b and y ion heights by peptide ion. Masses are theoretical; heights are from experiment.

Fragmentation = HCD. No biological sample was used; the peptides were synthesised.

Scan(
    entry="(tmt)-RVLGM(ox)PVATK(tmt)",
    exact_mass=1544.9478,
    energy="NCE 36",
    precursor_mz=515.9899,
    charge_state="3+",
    moz=[193.639, 239.165, 243.174, 299.716, 328.226, 372.744, 376.276, 386.271, 401.744, 450.270, 477.323, 499.805, 535.323, 548.361, 585.847, 598.424, 647.429, 655.445, 744.482, 802.481, 998.602, 1170.687],
    intensity=[40, 20, 10, 20, 110, 100, 240, 20, 220, 70, 460, 140, 60, 1000, 10, 20, 180, 80, 310, 90, 10, 10],
    label=["b1++", "y2++", "b2++", "b3++", "b4++", "y5++", "y1", "b1", "b5++", "b6++", "y2", "b7++", "b8++", "y3", "b9++", "b3", "y4", "b4", "y5", "b5", "b7", "b9"]
)

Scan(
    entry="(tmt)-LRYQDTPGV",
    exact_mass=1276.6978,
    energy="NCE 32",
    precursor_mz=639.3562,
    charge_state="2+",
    moz=[175.108, 272.160, 343.254, 373.208, 395.742, 453.256, 499.355, 503.780, 552.306, 580.817, 662.419, 905.504, 1006.552],
    intensity=[20, 600, 30, 80, 40, 1000, 20, 310, 50, 180, 10, 110, 100],
    label=["y2", "y3", "b1", "y4", "b4++", "b5++", "b2", "b6++", "b7++", "b8++", "b3", "b5", "b6"]
)

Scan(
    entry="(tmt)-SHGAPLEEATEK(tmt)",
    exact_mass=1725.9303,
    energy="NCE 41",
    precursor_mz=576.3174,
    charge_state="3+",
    moz=[227.634, 256.145, 291.664, 317.202, 340.190, 376.276, 396.732, 454.261, 461.253, 505.318, 511.283, 525.775, 582.320, 606.366, 677.403, 792.457, 806.446, 921.499, 935.488],
    intensity=[110, 330, 480, 70, 270, 360, 100, 80, 100, 240, 310, 40, 1000, 370, 230, 50, 130, 40, 80],
    label=["b2++", "b3++", "b4++", "b1", "b5++", "y1", "b6++", "b2", "b7++", "y2", "b3", "b8++", "b4", "y3", "y4", "b6", "y5", "b7", "y6"]
)

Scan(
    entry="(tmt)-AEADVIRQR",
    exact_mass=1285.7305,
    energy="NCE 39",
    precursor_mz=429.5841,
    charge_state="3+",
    moz=[175.119, 230.143, 286.685, 301.207, 303.178, 336.219, 393.733, 429.251, 459.279, 492.787, 493.773, 501.287, 572.363, 616.314, 671.431, 715.382, 828.466],
    intensity=[240, 20, 50, 100, 120, 1000, 30, 180, 20, 70, 60, 180, 20, 740, 10, 90, 10],
    label=["y1", "y3++", "y4++", "b1", "y2", "y5++", "y6++", "y7++", "y3", "b7++", "y8++", "b3", "y4", "b4", "y5", "b5", "b6"]
)

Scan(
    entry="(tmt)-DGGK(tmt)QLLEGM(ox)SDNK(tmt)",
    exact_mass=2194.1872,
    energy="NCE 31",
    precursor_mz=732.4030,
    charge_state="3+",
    moz=[345.197, 376.276, 472.782, 490.319, 529.324, 585.866, 605.346, 650.387, 678.898, 692.378, 752.416, 853.445, 896.435, 926.006, 1025.477],
    intensity=[250, 125, 125, 625, 500, 750, 125, 1000, 375, 250, 250, 500, 250, 250, 125],
    label=["b1", "y1", "b5++", "y2", "b6++", "b7++", "y3", "b8++", "b9++", "y4", "b10++", "b12++", "y6", "y13++", "y7"]
)

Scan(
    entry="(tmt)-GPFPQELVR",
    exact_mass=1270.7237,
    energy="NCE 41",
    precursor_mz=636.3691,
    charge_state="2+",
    moz=[175.119, 274.187, 287.192, 384.244, 387.271, 516.314, 531.313, 628.366, 644.373, 741.425, 756.424, 885.467, 888.494, 985.547, 998.551],
    intensity=[660, 70, 290, 60, 220, 50, 1000, 30, 30, 300, 230, 430, 50, 170, 80],
    label=["y1", "y2", "b1", "b2", "y3", "y4", "b3", "b4", "y5", "y6", "b5", "b6", "y7", "y8", "b7"]
)

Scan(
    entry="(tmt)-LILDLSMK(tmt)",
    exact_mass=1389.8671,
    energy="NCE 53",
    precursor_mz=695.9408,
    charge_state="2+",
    moz=[343.254, 376.276, 456.338, 507.316, 569.422, 594.348, 684.449, 707.432, 797.533, 822.459],
    intensity=[1000, 220, 290, 80, 70, 90, 290, 60, 20, 20],
    label=["b1", "y1", "b2", "y2", "b3", "y3", "b4", "y4", "b5", "y5"]
)

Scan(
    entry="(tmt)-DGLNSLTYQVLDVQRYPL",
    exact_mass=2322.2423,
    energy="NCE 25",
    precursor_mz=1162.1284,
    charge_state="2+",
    moz=[229.155, 345.197, 515.303, 548.319, 629.346, 676.378, 716.378, 775.446, 829.462, 890.473, 930.509, 966.523, 1003.557, 1048.055, 1093.573, 1096.581, 1221.631, 1320.700, 1393.747, 1433.784, 1494.795, 1548.811],
    intensity=[110, 470, 130, 90, 230, 150, 90, 830, 210, 140, 150, 480, 120, 1000, 120, 120, 140, 180, 170, 110, 170, 410],
    label=["y2", "b1", "b3", "y4", "b4", "y5", "b5", "y6", "b6", "y7", "b7", "b15++", "y8", "b16++", "b8", "b17++", "b9", "b10", "y11", "b11", "y12", "b12"]
)

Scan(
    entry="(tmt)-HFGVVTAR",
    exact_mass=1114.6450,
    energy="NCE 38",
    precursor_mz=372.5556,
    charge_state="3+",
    moz=[175.119, 184.118, 246.156, 257.652, 286.163, 347.204, 367.229, 446.272, 514.298, 545.341, 571.319, 602.362, 670.387],
    intensity=[360, 90, 90, 70, 160, 350, 1000, 340, 120, 70, 270, 120, 30],
    label=["y1", "b1++", "y2", "b2++", "b3++", "y3", "b1", "y4", "b2", "y5", "b3", "y6", "b4"]
)

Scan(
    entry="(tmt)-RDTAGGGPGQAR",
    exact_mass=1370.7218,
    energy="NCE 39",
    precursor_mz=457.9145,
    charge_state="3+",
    moz=[175.119, 193.639, 246.156, 251.153, 264.648, 293.159, 301.677, 365.706, 374.215, 394.217, 422.727, 431.236, 471.254, 499.764, 528.289, 563.794, 585.310, 599.312, 602.346, 642.332, 699.353, 770.390, 844.447, 871.438, 998.522],
    intensity=[800, 220, 140, 1000, 810, 250, 220, 80, 90, 140, 940, 750, 90, 830, 660, 710, 870, 190, 80, 270, 650, 360, 130, 300, 90],
    label=["y1", "b1++", "y2", "b2++", "y5++", "y6++", "b3++", "b5++", "y3", "b6++", "b7++", "y4", "b8++", "b9++", "y5", "b10++", "y6", "b11++", "b3", "y7", "y8", "y9", "b7", "y10", "b9"]
)

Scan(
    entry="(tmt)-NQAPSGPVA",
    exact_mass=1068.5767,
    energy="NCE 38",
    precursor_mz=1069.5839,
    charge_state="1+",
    moz=[286.176, 343.198, 344.213, 430.230, 472.272, 527.282, 543.309, 598.320, 640.362, 727.394, 784.415, 881.468, 980.536],
    intensity=[80, 50, 420, 20, 1000, 140, 630, 30, 40, 100, 110, 10, 30],
    label=["y3", "y4", "b1", "y5", "b2", "y6", "b3", "y7", "b4", "b5", "b6", "b7", "b8"]
)